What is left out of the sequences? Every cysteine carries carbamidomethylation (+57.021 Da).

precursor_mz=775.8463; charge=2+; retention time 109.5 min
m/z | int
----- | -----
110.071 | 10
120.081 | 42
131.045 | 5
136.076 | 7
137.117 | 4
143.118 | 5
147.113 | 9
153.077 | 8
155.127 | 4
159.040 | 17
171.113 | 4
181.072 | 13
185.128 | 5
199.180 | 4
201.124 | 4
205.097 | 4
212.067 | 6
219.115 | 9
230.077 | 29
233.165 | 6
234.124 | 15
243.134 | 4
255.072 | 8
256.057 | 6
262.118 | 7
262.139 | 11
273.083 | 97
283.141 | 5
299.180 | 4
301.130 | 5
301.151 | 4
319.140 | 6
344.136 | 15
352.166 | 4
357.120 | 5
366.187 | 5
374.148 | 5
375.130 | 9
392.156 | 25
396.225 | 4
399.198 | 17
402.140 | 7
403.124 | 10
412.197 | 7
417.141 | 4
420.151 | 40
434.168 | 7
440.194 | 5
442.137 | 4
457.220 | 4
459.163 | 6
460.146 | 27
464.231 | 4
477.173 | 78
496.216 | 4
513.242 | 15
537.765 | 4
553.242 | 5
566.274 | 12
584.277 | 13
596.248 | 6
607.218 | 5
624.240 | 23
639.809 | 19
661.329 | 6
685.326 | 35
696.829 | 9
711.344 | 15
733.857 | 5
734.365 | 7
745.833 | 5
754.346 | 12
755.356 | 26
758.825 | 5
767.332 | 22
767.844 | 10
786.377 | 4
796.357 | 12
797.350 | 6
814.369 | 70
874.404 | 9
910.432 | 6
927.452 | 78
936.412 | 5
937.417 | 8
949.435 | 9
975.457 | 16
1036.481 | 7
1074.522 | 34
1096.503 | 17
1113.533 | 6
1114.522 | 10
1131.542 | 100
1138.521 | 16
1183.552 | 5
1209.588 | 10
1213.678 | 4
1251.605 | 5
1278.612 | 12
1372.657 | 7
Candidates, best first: {"[Carbamyl]-DNFGFIETANHDK": 0.99}
Molecular formula: C67H95N19O24
Calculated monoisotopic mass: 1549.6797 Da
Matched intensity: 69%
Bond coverage: 12 of 12
Source protein: Cold shock domain-containing protein E1 (CSDE1, O75534)
Protein positions: 528-540
Taxon: Homo sapiens
Precursor neutral mass: 1549.678 Da
Residues whose order the peaks leave open: none
Labelled peaks:
147.11 y1
262.14 y2
399.20 y3
513.24 y4
584.28 y5
685.33 y6
814.37 y7
927.45 y8
464.23 y8++
1074.52 y9
537.77 y9++
1131.54 y10
566.27 y10++
1278.61 y11
639.81 y11++
696.83 y12++
159.04 b1
273.08 b2
420.15 b3
477.17 b4
624.24 b5
496.22 y4-NH3
796.36 y7-H2O
910.43 y8-NH3
1113.53 y10-H2O
1114.52 y10-NH3
255.07 b2-H2O
256.06 b2-NH3
402.14 b3-H2O
403.12 b3-NH3
459.16 b4-H2O
460.15 b4-NH3
607.22 b5-NH3
131.05 a1
392.16 a3
596.25 a5
767.33 prec-NH3++
205.10 FG internal
234.12 NF-CO internal
243.13 IE internal
262.12 NF internal
319.14 NFG internal
352.17 FGF internal
110.07 H immonium
120.08 F immonium

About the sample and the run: Sample origin: Homo sapiens. Conditions of this sample: material: cells; strain: 143B.TK- and its rho0 derivative (mixed); method: SILAC labelling, Q Exactive; silac mix: rho0 cells versus parental 143B.TK- cells. For digestion, trypsin was used. Acquired with HCD fragmentation.